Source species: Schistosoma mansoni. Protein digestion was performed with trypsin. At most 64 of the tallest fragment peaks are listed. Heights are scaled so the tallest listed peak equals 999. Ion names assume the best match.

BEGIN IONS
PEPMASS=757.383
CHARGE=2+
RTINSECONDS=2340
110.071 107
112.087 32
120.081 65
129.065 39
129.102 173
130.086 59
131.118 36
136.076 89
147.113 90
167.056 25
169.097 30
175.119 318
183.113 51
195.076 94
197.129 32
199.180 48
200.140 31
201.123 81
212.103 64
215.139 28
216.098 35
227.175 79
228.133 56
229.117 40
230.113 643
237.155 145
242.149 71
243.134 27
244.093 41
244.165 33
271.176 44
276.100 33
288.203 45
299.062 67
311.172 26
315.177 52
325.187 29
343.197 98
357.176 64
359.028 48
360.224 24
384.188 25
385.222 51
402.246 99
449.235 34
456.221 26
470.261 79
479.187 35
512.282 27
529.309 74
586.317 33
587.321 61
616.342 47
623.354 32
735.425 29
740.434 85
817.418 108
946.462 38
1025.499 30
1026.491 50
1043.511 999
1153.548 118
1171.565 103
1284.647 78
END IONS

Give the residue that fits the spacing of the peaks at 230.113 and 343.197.
Gap: 113.084 | Match: leucine or isoleucine (L/I) | Residue mass: 113.084

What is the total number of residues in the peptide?
It has 14 residues.

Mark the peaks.
y10 = 1043.51, b2 = 230.11, y1 = 175.12, y11-H2O = 1153.55, y8 = 817.42, y11 = 1171.57, b3 = 343.20, y12 = 1284.65, y5 = 529.31, int QI = 242.15, b2-H2O = 212.10, y10-NH3 = 1026.49, y6 = 616.34, y2 = 288.20, y2-NH3 = 271.18, y9 = 946.46, imm. R-NH3 = 112.09, y10-H2O = 1025.50, b3-H2O = 325.19, y5-NH3 = 512.28

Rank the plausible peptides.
{"TQIQPESNSPSGIR": 0.99}

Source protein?
Putative homer (A0A3Q0KDV8), residues 116 to 129.